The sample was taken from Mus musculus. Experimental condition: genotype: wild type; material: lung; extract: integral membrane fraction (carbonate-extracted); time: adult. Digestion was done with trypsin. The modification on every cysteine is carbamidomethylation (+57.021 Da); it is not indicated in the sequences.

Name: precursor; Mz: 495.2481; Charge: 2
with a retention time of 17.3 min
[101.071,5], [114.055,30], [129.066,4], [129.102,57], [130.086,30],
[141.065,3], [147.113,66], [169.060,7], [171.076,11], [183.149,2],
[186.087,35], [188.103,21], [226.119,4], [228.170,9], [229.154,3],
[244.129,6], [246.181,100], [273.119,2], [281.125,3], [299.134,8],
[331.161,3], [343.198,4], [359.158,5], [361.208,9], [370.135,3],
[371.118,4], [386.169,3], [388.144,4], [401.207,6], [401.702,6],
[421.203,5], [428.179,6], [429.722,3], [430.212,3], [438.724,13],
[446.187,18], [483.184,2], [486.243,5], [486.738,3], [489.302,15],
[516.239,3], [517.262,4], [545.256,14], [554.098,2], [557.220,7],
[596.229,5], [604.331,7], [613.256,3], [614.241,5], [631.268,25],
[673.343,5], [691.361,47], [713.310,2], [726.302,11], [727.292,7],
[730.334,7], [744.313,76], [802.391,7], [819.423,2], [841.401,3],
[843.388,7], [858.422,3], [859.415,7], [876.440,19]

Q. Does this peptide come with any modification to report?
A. Yes. What should be reported: acetylation on the N-terminus.

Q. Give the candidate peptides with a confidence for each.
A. (ac)-AGQSDKDVK
Est. probability: 99%

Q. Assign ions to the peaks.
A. 246.181 [y2]; 744.313 [b7]; 147.113 [y1]; 129.102 [y1-H2O]; 691.361 [y6]; 186.087 [internal-GQ]; 114.055 [b1]; 130.086 [y1-NH3]; 876.440 [y8]; 446.187 [internal-SDKD]; 489.302 [y4]; 438.724 [y8^2]; 171.076 [b2]; 726.302 [b7-H2O]; 361.208 [y3]; 228.170 [y2-H2O]; 299.134 [b3]; 802.391 [y7-NH3]; 859.415 [y8-NH3]; 727.292 [b7-NH3]; 843.388 [b8]; 604.331 [y5]; 401.702 [y7-NH3^2]; 401.207 [y7-H2O^2]; 244.129 [internal-DK]; 101.071 [immonium Q]; 359.158 [internal-DKD]; 486.243 [precursor-H2O^2]; 343.198 [y3-H2O]; 388.144 [internal-GQSD]; 430.212 [y8-NH3^2]; 386.169 [b4]; 229.154 [y2-NH3]; 281.125 [b3-H2O]; 331.161 [internal-SDK]; 429.722 [y8-H2O^2]; 858.422 [y8-H2O]; 486.738 [precursor-NH3^2]; 273.119 [internal-GQS]; 483.184 [b5-H2O]; 819.423 [y7]

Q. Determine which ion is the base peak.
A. That peak, m/z 246.181, is y2: the last 2 residues (VK), charge 1+.

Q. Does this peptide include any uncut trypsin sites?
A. Missed cleavage count: 1; located after K6.